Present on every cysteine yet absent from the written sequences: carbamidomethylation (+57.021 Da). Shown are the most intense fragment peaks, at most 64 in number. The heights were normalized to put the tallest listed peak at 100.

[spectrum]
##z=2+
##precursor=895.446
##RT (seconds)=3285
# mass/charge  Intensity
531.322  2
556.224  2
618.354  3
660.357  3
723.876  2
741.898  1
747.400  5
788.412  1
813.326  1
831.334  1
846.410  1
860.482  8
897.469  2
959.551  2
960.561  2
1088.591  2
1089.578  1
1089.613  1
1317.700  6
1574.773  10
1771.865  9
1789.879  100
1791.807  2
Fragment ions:
  531.322 y4
  618.354 y5
  747.400 y6
  860.482 y7
  959.551 y8
  1088.591 y9
  1317.700 y11
  723.876 y12²⁺
  831.334 b7
  556.224 b5-H2O
  813.326 b7-H2O
  1789.879 p
  960.561 y8 isotope
Potential peptides:
1. VDEETQEVLESLKDR	0.99
Modifications: none | Chemical formula: C74H124N20O31 | Monoisotopic mass: 1788.8741 Da | Matched intensity: 82% | Cleavages seen: 8 of 14 | Precursor neutral mass: 1788.877 Da | Order not shown by the fragments: V1-E3, T5-Q6, L12-R15

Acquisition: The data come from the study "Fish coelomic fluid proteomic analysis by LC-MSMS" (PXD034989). Peptides were generated by digestion with trypsin. Instrument = timsTOF Pro.